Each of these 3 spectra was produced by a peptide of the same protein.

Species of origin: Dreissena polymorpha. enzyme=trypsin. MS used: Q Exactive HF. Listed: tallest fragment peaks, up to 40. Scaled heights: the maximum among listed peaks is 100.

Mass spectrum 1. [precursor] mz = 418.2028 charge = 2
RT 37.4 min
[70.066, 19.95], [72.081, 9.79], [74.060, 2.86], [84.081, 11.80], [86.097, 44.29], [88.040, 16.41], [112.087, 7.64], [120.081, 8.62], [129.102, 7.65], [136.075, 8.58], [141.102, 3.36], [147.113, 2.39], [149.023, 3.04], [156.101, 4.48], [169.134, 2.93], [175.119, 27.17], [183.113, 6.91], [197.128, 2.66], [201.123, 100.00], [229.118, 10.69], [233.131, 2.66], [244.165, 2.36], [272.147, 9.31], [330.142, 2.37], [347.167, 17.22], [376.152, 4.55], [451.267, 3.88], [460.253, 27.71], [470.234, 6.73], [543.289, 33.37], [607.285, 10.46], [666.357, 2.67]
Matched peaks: 175.119 -> y1 +R, 347.167 -> y3 +GD, 460.253 -> y4 +L, 607.285 -> y5 +M[Oxidation], 229.118 -> b2 +DI, 376.152 -> b3 +M[Oxidation], 330.142 -> y3-NH3, 543.289 -> y5-CH4SO, 88.040 -> a1, 201.123 -> a2, 86.097 -> imm(L/I), 112.087 -> imm(R-NH3)
Matches:
1) DIM[Oxidation]LGDR - 0.95

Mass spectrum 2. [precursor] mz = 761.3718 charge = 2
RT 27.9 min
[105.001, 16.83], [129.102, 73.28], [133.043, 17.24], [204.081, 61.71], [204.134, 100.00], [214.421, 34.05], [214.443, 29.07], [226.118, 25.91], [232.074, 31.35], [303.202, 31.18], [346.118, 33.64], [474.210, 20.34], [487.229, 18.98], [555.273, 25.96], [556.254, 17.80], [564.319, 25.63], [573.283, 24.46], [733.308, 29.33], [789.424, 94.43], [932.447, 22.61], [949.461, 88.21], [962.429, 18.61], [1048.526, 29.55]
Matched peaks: 204.134 -> y2 +GK, 303.202 -> y3 +V, 564.319 -> y6 +GGF, 789.424 -> y8 +PQ, 949.461 -> y9 +C[Carbamidomethyl], 1048.526 -> y10 +V, 232.074 -> b2 +C[Carbamidomethyl]A, 346.118 -> b3 +N, 474.210 -> b4 +K, 573.283 -> b5 +V, 733.308 -> b6 +C[Carbamidomethyl], 129.102 -> y1-H2O, 932.447 -> y9-NH3, 555.273 -> b5-H2O, 556.254 -> b5-NH3, 133.043 -> a1, 204.081 -> a2, 226.118 -> internal-PQ, 487.229 -> internal-PQGGF
Matches:
1) C[Carbamidomethyl]ANKVC[Carbamidomethyl]PQGGFVGK - 0.99

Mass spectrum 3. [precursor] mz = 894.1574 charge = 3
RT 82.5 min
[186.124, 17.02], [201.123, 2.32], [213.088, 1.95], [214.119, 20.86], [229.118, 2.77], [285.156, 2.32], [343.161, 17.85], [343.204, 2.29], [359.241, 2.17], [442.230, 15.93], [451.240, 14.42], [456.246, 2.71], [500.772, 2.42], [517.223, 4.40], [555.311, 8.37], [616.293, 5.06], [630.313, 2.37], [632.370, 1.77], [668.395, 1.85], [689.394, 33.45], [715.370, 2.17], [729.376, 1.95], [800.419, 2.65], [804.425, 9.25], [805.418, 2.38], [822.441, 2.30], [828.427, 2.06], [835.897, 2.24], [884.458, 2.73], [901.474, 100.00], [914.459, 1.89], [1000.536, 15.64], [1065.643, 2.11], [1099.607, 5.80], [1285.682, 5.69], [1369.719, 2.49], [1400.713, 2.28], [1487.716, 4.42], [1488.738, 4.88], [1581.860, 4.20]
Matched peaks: 359.241 -> y3 +LAR, 632.370 -> y6 +SSV, 689.394 -> y7 +G, 804.425 -> y8 +D, 901.474 -> y9 +P, 451.240 -> y9^2+, 1000.536 -> y10 +V, 500.772 -> y10^2+, 1099.607 -> y11 +V, 1285.682 -> y13 +GE, 1400.713 -> y14 +D, 1487.716 -> y15 +S, 214.119 -> b2 +NV, 343.161 -> b3 +E, 442.230 -> b4 +V, 555.311 -> b5 +L, 668.395 -> b6 +L, 1065.643 -> b10, 1581.860 -> b15, 884.458 -> y9-NH3, 822.441 -> b8-NH3, 186.124 -> a2, 201.123 -> internal-VE-CO, 213.088 -> internal-PD, 229.118 -> internal-VE, 285.156 -> internal-LNG
Matches:
1) NVEVLLNGILKSDGEVVPDGSSVLAR - 0.99

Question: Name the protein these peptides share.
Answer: Metalloendopeptidase (DPMN_149958, A0A9D4FCS7).